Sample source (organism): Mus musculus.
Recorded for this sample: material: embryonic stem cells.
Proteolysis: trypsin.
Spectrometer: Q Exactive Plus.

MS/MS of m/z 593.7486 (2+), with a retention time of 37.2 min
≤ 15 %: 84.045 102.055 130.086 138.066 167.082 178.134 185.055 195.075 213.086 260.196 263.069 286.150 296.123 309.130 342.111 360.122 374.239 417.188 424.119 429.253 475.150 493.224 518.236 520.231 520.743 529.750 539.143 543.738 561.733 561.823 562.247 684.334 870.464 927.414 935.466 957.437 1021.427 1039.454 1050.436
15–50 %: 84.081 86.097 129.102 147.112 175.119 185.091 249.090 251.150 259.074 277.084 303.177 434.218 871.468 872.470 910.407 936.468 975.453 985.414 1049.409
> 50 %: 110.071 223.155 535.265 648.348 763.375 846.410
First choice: M[+15.9949]EM[+15.9949]DLTMQR
Probability: 0.99
Not ruled out: none found
PTMs: oxidation on M1 and oxidation on M3; Chemical formula: C45H79N13O18S3; Mass error: -0.1 ppm; Bond coverage: 8 of 8; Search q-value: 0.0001; From protein: E3 ubiquitin-protein ligase TRIM21 (Trim21, Q62191); Neutral mass: 1185.483 Da; Residues whose order the peaks leave open: none
Peak assignments:
| m/z | ion |
|---|---|
| 84.045 | imm(E-H2O) |
| 86.097 | imm(L/I) |
| 102.055 | imm(E) |
| 175.119 | y1 |
| 213.086 | b2-CH4SO |
| 249.090 | a2 |
| 259.074 | b2-H2O |
| 263.069 | internal-M[+15.9949]D |
| 277.084 | b2 |
| 286.150 | y2-NH3 |
| 303.177 | y2 |
| 360.122 | b3-CH4SO |
| 417.188 | y3-NH3 |
| 424.119 | b3 |
| 434.218 | y3 |
| 475.150 | b4-CH4SO |
| 518.236 | y4-NH3 |
| 520.231 | y8^2 |
| 535.265 | y4 |
| 539.143 | b4 |
| 648.348 | y5 |
| 763.375 | y6 |
| 846.410 | y7-CH4SO |
| 910.407 | y7 |
| 975.453 | y8-CH4SO |
| 1039.454 | y8 |